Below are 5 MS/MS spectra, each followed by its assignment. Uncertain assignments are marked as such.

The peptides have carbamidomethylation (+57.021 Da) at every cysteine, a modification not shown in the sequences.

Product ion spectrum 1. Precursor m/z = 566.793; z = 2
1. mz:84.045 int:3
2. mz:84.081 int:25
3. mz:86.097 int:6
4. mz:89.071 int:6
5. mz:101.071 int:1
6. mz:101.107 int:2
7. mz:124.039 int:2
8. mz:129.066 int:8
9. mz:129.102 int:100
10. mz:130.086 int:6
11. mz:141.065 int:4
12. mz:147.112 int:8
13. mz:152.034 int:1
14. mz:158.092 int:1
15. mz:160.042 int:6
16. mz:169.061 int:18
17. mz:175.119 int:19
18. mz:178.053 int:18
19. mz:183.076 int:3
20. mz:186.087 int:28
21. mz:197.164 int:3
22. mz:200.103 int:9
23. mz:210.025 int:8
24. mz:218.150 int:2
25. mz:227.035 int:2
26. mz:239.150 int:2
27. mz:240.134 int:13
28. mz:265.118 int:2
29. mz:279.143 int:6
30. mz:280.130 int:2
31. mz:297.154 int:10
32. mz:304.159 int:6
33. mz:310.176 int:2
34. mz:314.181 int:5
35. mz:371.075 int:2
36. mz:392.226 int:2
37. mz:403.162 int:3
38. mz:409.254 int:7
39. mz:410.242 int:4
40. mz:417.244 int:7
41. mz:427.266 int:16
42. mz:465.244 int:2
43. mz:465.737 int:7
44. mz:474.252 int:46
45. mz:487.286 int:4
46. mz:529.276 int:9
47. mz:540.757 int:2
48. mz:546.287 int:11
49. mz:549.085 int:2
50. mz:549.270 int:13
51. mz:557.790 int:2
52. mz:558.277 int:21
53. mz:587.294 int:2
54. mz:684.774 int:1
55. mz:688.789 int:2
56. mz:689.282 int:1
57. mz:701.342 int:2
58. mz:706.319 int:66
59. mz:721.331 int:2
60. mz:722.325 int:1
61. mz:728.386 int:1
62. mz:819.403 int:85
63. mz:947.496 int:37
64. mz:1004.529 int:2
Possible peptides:
1. GQKLCEIER (high)
Peak labels:
84.05	imm E-H2O
84.08	imm K-NH3
86.10	imm L/I
101.07	imm Q
101.11	imm K
158.09	a2
169.06	b2-NH3
175.12	y1
186.09	b2
297.15	b3-NH3
304.16	y2
314.18	b3
403.16	int(LCE)
409.25	b4-H2O
410.24	b4-NH3
417.24	y3
427.27	b4
465.24	y7-H2O 2+
465.74	y7-NH3 2+
474.25	y7 2+
546.29	y4
557.79	p-H2O 2+
558.28	p-NH3 2+
587.29	b5
706.32	y5
819.40	y6
947.50	y7

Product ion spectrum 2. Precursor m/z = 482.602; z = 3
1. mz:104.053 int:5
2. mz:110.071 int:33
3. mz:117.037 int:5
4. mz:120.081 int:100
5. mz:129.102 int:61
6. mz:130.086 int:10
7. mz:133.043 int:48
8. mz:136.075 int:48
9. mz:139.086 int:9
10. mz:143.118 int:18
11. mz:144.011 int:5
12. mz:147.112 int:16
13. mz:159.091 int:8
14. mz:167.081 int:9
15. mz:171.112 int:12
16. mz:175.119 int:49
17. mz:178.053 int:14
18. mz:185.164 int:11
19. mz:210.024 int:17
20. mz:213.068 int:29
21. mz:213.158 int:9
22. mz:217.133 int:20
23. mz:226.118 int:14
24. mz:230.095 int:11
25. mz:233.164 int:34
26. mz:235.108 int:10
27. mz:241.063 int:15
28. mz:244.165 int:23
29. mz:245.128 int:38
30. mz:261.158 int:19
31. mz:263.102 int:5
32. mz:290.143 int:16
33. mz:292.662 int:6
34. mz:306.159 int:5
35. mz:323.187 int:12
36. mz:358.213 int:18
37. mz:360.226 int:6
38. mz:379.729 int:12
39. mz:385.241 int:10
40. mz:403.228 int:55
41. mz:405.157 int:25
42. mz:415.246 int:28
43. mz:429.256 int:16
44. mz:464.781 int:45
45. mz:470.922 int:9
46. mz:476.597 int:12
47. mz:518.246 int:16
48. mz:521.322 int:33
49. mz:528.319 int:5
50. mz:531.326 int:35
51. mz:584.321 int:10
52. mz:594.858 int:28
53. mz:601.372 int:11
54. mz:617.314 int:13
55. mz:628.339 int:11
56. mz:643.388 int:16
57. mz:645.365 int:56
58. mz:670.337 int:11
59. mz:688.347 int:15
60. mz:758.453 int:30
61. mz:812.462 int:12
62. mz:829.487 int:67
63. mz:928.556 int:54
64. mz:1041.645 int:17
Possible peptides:
1. CPFIVALNKIDR (high)
Peak labels:
120.08	imm F
133.04	a1
143.12	int(VA-CO)
171.11	int(VA)
175.12	y1
185.16	int(IV-CO)
213.16	int(IV)
217.13	int(PF-CO)
230.10	a2
233.16	int(FI-CO)
245.13	int(PF)
261.16	int(FI)
290.14	y2
323.19	y5 2+
358.21	int(PFI)
360.23	int(FIV)
379.73	y6 2+
403.23	y3
405.16	b3
415.25	y7 2+
429.26	y11 3+
464.78	y8 2+
476.60	p-H2O 3+
518.25	b4
521.32	y9 2+
528.32	int(PFIVA)
531.33	y4
594.86	y10 2+
617.31	b5
628.34	y5-NH3
643.39	y11 2+
645.37	y5
670.34	b6-H2O
688.35	b6
758.45	y6
812.46	y7-NH3
829.49	y7
928.56	y8
1041.65	y9

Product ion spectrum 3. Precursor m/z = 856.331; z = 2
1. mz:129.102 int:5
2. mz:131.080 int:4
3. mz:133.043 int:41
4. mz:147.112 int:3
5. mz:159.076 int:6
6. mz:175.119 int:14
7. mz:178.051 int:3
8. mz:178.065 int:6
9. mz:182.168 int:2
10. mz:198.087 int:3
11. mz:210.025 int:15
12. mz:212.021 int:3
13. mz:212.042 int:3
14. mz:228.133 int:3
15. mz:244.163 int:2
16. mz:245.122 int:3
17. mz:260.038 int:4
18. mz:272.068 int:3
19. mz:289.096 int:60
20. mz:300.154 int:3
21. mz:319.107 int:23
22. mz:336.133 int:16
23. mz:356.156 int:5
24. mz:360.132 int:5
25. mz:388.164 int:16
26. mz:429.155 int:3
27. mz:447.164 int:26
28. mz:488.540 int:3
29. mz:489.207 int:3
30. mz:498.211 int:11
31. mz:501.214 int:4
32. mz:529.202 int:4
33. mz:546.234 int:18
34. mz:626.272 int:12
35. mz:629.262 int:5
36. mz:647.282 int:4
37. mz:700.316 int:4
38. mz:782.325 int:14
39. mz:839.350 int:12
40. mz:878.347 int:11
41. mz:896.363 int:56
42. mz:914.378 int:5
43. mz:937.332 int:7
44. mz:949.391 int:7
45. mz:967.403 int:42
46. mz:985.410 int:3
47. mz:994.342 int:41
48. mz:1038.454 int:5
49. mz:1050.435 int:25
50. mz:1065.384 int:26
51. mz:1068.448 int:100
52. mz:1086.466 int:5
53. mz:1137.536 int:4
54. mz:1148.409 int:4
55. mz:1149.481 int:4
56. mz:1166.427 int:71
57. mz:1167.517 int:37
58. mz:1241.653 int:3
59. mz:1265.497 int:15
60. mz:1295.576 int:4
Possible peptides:
1. SACQVTAGGSS[Phospho]QCYR (medium)
2. SACQVTAGGS[Phospho]SQCYR (very low)
Localization is not certain.
Peak labels for the first candidate:
131.08	a2
133.04	imm C(cam)
159.08	b2
175.12	y1
228.13	int(QV)
289.10	int(CQ)
319.11	b3
360.13	int(ACQ)
388.16	int(CQV)
429.16	b4-H2O
447.16	b4
489.21	int(CQVT)
498.21	y3
529.20	b5-NH3
546.23	b5
626.27	y4
647.28	b6
782.33	y6-H3PO4
839.35	y7-H3PO4
896.36	y8-H3PO4
967.40	y9-H3PO4
994.34	y8
1065.38	y9
1068.45	y10-H3PO4
1148.41	y10-H2O
1166.43	y10
1167.52	y11-H3PO4
1265.50	y11
1295.58	y12-H3PO4

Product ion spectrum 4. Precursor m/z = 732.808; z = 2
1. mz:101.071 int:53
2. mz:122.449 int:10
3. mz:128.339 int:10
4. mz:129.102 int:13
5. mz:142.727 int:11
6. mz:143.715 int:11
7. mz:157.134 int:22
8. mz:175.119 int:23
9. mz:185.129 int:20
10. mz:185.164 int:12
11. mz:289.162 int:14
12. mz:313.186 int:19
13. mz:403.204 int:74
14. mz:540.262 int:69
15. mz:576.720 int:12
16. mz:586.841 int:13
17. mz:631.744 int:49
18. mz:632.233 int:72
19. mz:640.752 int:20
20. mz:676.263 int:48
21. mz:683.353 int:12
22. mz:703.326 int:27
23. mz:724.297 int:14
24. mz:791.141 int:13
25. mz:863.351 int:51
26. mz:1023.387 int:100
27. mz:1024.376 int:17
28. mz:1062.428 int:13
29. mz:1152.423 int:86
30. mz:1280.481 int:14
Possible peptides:
1. LAQECCYHNNR (high)
Peak labels:
101.07	imm Q
157.13	a2
175.12	y1
185.13	b2
289.16	y2
313.19	b3
403.20	y3
540.26	y4
576.72	y8 2+
631.74	y9-H2O 2+
632.23	y9-NH3 2+
640.75	y9 2+
676.26	y10 2+
703.33	y5
724.30	p-NH3 2+
863.35	y6
1023.39	y7
1024.38	y7 M+1
1062.43	b8
1152.42	y8
1280.48	y9

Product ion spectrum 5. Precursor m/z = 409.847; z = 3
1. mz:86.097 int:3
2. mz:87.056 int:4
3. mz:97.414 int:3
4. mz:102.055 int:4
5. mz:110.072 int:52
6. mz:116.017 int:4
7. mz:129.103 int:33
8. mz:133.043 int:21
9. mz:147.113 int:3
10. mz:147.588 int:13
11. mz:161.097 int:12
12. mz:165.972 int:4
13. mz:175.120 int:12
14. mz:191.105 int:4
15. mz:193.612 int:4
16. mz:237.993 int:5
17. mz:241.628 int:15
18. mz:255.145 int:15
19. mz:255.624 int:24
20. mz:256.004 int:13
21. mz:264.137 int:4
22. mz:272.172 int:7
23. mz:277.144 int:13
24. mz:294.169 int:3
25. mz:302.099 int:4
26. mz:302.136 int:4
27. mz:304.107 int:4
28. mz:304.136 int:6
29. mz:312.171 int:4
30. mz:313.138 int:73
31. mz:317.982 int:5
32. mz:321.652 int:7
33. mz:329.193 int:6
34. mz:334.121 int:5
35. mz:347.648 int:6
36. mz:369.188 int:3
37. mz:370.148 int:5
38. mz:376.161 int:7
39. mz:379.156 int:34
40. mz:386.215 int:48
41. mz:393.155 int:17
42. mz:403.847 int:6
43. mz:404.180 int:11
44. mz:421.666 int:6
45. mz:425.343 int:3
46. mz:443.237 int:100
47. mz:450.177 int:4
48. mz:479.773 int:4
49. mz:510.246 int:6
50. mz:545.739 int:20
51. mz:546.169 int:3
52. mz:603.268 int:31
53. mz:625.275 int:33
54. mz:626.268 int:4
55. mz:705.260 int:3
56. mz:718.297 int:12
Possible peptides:
1. HRSEDCGGGPR (high)
Peak labels:
102.06	imm E
110.07	imm H
133.04	imm C(cam)
147.59	b2 2+
175.12	y1
191.11	b3 2+
193.61	y4 2+
255.15	y2-NH3
255.62	b4 2+
272.17	y2
277.14	b2-NH3
294.17	b2
302.14	y6 2+
304.14	b5-H2O 2+
312.17	y3-NH3
313.14	b5 2+
329.19	y3
369.19	y4-NH3
386.22	y4
393.16	b6 2+
403.85	p-H2O 3+
404.18	p-NH3 3+
421.67	b7 2+
443.24	y5
450.18	b8 2+
510.25	b4
545.74	y10 2+
603.27	y6
625.28	b5
626.27	b5 M+1
718.30	y7

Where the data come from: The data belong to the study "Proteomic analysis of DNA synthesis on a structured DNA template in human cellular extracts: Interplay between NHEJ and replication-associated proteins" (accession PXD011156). Organism: Homo sapiens. The study asks which proteins from human cell-free extracts bind a structured single-stranded DNA template containing hairpins during primer extension, and how they affect DNA synthesis. Proteins bound to the template were analysed by proteomics, including conditions with DNA-PKcs inhibition and with double-stranded oligos that sequester the DNA-PK complex. The peptides were measured on Q Exactive.